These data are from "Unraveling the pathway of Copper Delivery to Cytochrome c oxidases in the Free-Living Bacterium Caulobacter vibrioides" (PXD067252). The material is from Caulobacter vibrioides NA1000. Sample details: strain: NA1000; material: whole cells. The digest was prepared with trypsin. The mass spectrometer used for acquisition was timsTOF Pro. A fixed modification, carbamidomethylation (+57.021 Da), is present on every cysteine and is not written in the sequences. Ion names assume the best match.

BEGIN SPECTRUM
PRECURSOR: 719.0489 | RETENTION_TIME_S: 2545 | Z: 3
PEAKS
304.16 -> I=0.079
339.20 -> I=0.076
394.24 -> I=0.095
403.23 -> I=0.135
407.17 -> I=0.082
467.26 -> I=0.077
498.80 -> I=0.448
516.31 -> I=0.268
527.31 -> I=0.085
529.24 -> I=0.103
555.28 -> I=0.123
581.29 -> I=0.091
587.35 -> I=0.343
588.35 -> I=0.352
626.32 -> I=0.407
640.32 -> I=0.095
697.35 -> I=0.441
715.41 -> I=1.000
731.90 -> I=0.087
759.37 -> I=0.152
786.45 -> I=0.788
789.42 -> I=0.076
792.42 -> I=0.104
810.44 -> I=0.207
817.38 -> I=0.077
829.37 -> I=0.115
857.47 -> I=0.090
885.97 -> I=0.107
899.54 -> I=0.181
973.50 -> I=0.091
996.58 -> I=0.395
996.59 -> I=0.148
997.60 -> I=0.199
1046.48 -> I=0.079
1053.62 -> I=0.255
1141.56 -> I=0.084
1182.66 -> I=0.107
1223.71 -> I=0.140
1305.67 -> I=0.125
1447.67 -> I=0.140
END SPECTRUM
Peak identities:
304.16 → y(2)
403.23 → y(3)
516.31 → y(4)
587.35 → y(5)
715.41 → y(6)
786.45 → y(7)
899.54 → y(8)
996.58 → y(9)
498.80 → y(9)^2+
1053.62 → y(10)
527.31 → y(10)^2+
1182.66 → y(11)
857.47 → y(16)^2+
885.97 → y(17)^2+
626.32 → b(7)
697.35 → b(8)
810.44 → b(9)
973.50 → b(10)
792.42 → b(9)-H2O
1141.56 → b(12)-H2O
339.20 → int GPIA
Candidate sequences:
#1 IAAEGPSALYEGPIAQAIVER (prob. 99%)
Modifications: none
Calculated monoisotopic mass: 2154.1321 Da
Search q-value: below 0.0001
Organism: Caulobacter vibrioides
Observed mass: 2154.125 Da
Residues whose order the peaks leave open: I1-E4, P6-S7, E20-R21